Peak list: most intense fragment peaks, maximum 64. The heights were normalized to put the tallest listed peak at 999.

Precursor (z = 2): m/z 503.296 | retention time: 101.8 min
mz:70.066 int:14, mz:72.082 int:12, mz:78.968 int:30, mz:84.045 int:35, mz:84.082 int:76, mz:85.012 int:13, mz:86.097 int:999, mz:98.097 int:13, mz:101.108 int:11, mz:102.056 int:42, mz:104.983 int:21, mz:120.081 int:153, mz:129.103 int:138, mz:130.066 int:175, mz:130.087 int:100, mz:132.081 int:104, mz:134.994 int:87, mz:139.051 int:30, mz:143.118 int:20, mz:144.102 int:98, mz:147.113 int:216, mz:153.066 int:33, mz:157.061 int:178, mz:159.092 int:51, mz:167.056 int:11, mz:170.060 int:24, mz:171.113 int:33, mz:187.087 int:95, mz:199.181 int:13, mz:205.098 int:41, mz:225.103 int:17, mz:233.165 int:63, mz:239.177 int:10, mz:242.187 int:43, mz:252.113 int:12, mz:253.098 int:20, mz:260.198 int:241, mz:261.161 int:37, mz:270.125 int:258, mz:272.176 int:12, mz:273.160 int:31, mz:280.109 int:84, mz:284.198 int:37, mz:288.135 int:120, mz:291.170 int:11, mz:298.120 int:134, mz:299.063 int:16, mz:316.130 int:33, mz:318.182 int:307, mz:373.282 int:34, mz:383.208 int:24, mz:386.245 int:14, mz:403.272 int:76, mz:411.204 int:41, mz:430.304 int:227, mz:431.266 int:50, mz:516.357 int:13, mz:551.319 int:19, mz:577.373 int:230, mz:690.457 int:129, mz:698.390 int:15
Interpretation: EWLFGLLK
Match confidence: very strong
Competing matches: none
Mods: none
Molecular formula: C51H76N10O11
Bond coverage: 6 of 7
Residues whose order the peaks leave open: E1-W2
Interpreted peaks: 84.045 E-H2O immonium, 84.082 K-NH3 immonium, 86.097 L/I immonium, 101.108 K immonium, 102.056 a1, 120.081 F immonium, 129.103 y1-H2O, 130.087 y1-NH3, 143.118 int GL-CO, 147.113 y1, 159.092 W immonium, 171.113 int GL, 205.098 int FG, 233.165 int LF-CO, 242.187 y2-H2O, 260.198 y2, 261.161 int LF, 284.198 int GLL, 288.135 a2, 298.120 b2-H2O, 316.130 b2, 318.182 int LFG, 373.282 y3, 411.204 b3-H2O, 430.304 y4, 431.266 int LFGL, 577.373 y5, 690.457 y6

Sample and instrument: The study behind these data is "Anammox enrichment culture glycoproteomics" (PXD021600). Species listed for the study: Candidatus Kuenenia stuttgartensis and Candidatus Brocadia sapporoensis. Sample details: material: enrichment culture biomass. For digestion, trypsin was used. Spectra were recorded on Q Exactive using HCD fragmentation.